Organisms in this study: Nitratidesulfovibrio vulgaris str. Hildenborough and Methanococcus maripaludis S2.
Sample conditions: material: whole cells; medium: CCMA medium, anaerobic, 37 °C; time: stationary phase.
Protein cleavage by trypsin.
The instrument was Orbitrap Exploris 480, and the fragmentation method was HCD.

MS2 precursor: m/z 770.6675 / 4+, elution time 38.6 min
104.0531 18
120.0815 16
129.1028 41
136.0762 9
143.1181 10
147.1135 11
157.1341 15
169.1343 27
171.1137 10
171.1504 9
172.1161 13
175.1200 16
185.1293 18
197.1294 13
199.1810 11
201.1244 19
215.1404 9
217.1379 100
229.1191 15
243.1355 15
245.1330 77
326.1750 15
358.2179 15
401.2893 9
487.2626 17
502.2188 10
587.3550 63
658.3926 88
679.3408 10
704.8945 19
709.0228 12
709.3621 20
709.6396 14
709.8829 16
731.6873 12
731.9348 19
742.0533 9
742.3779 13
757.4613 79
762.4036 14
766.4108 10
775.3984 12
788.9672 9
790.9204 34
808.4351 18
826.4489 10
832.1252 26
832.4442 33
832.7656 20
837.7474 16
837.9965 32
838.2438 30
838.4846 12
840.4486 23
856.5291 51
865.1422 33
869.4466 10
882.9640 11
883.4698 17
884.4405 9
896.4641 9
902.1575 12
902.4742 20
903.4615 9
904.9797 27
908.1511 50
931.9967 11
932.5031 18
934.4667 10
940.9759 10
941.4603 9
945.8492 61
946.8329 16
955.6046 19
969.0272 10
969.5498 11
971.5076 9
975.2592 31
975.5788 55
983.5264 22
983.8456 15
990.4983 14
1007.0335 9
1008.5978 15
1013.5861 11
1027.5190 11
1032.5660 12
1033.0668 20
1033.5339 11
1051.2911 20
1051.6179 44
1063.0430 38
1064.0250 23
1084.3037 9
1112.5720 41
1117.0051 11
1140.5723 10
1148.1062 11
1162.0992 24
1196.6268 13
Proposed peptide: MLIEVAKTQEKEVGDGTTTAVVVAGELLR + a sodium ion in place of a proton (+21.982 Da) (site open) [strong]
Neutral mass: 3078.641 Da
What each peak is:
a2: 217.14
y6: 658.39
y7: 757.46
b2: 245.13
y5: 587.36
y27^3+: 945.85
y8: 856.53
y26^3+: 908.15
b21^2+: 1112.57
b20^2+: 1063.04
y16^2+: 790.92
y25^3+: 865.14
y18^2+: 904.98
y24^3+: 832.13
b22^2+: 1162.10
y17^2+: 840.45
y28^3+: 983.53
b20^3+ iso1: 709.36
int(EV-28): 201.12
y9: 955.60
y23^3+: 808.44
imm(M): 104.05
b4: 487.26
y1: 175.12
b3: 358.22
int(IE): 243.14
int(EV): 229.12
y15^2+: 762.40
y27^4+: 709.64
b20^3+: 709.02
y20^2+: 1033.53
b19^2+: 1027.52
y22^2+: 1148.11
y19^2+: 969.03
int(VA-28): 143.12
int(VA): 171.11
precursor-17^4+: 766.41
b21^3+: 742.05
y18-17^2+: 896.46
y3: 401.29
int(IE-28): 215.14